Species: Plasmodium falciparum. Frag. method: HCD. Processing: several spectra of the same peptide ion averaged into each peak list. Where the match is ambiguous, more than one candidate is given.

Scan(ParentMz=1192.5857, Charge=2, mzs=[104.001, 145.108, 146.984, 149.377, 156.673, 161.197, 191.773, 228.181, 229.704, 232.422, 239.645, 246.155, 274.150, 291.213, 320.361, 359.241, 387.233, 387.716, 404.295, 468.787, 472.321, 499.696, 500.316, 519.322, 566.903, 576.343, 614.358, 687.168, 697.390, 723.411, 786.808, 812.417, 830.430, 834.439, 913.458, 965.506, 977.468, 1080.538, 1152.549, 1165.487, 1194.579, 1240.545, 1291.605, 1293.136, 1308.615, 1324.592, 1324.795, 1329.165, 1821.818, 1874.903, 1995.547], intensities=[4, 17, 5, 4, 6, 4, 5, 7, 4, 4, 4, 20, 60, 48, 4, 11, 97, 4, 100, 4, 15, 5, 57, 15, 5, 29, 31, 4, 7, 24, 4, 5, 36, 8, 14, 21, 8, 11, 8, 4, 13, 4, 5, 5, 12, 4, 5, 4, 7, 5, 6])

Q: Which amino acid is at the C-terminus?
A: The residue is lysine (K).

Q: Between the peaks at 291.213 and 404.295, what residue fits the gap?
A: The gap amounts to 113.082; the matching residue is leucine or isoleucine (L/I) at residue mass 113.084.

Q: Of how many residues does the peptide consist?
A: A total of 18 residues.

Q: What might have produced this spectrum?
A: (itraq4)-ELINTDM(ox)VNNDNQFGDLK(itraq4) - 0.99

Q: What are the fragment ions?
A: 145.108: tag ion, 246.155: a1, 274.150: b1, 291.213: y1, 359.241: a2, 387.233: b2, 404.295: y2, 472.321: a3, 500.316: b3, 519.322: y3, 576.343: y4, 614.358: b4, 697.390: b5-H2O, 723.411: y5, 812.417: b6-H2O, 830.430: b6, 834.439: y6-NH3, 913.458: b7-CH4SO, 965.506: y7, 977.468: b7, 1080.538: y8, 1194.579: y9, 1308.615: y10

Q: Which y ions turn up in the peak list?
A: y1, y2, y3, y4, y5, y7, y8, y9 and y10.

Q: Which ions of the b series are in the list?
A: b1, b2, b3, b4, b6 and b7.

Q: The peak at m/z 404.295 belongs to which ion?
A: m/z 404.295 is due to y2, that is, the last 2 residues (LK), charge 1+.